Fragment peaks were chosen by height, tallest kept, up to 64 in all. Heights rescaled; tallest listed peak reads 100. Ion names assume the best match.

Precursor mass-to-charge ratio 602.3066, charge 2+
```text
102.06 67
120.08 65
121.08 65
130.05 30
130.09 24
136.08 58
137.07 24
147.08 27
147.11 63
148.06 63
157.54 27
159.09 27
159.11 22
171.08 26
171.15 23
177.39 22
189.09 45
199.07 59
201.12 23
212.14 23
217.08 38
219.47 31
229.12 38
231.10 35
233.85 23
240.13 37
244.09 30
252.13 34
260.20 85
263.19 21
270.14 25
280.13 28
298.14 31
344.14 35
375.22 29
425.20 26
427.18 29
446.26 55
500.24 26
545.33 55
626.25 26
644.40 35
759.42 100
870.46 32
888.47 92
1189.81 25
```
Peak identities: 147.11 (y1); 260.20 (y2); 375.22 (y3); 446.26 (y4); 545.33 (y5); 644.40 (y6); 759.42 (y7); 888.47 (y8); 217.08 (b2); 130.09 (y1-NH3); 870.46 (y8-H2O); 199.07 (b2-H2O); 298.14 (b3-H2O); 102.06 (a1); 189.09 (a2); 201.12 (internal-VE-CO); 229.12 (internal-VE); 344.14 (internal-VED)
Interpretation: ESVEDVVADIK
Match probability: 99%
Competing matches: n/a
Calculated mass: 1202.6030 Da
Precursor error: -3.7 ppm
Backbone bonds with an ion: 9 of 10
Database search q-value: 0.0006
Organism: Physcomitrium patens
Order taken from the database: E1-S2

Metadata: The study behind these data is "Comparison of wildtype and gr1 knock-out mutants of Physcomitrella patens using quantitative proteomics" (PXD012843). Sample species: Physcomitrium patens. The study asks how loss of the plastid/mitochondrial glutathione reductase GR1 affects the moss proteome and redox balance. Wild-type background (redox sensor line) and gr1 knockout protonema were metabolically labelled with 15N and mixed, under low light or after 1 h of high light, with one label swap per light condition. Sample conditions: material: protonema; treatment: low light; mixed genotypes: wild type background (plastid roGFP2 sensor line) and gr1 knockout. Peptides were generated by digestion with trypsin. Precursors were fragmented using HCD; instrument: Q Exactive.